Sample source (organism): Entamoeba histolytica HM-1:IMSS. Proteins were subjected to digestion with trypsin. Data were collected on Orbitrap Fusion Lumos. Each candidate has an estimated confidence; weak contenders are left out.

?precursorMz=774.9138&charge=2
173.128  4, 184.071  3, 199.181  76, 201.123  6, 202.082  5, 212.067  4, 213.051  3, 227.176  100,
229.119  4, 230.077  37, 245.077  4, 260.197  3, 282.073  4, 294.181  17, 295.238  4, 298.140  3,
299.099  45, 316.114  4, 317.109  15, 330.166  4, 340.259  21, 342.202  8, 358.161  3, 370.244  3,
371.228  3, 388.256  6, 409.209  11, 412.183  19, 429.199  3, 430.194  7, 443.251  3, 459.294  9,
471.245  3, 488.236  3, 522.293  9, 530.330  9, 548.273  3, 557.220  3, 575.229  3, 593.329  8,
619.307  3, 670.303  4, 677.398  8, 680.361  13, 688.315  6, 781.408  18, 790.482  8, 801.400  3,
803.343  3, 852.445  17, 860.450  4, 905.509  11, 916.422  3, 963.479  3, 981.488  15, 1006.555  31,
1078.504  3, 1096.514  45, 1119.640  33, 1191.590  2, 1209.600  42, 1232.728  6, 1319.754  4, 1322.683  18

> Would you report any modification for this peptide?
None.

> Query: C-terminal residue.
Lysine (K)

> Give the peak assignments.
[(260.197, "y2"), (388.256, "y3"), (459.294, "y4"), (530.330, "y5"), (677.398, "y6"), (790.482, "y7"), (905.509, "y8"), (1006.555, "y9"), (1119.640, "y10"), (1232.728, "y11"), (1319.754, "y12"), (230.077, "b2"), (317.109, "b3"), (430.194, "b4"), (370.244, "y3-H2O"), (371.228, "y3-NH3"), (212.067, "b2-H2O"), (213.051, "b2-NH3"), (299.099, "b3-H2O"), (412.183, "b4-H2O"), (202.082, "a2"), (330.166, "int. ITD"), (443.251, "int. IITD")]

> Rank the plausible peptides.
NDSIITDLFAAQLK
Reliability: 0.90

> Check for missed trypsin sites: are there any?
Count: 0.

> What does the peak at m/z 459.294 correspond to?
At m/z 459.294: y4, corresponding to the last 4 residues (AQLK), charge 1+.

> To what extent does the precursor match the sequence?
Theory gives m/z 774.9170; the error is then -4.2 ppm.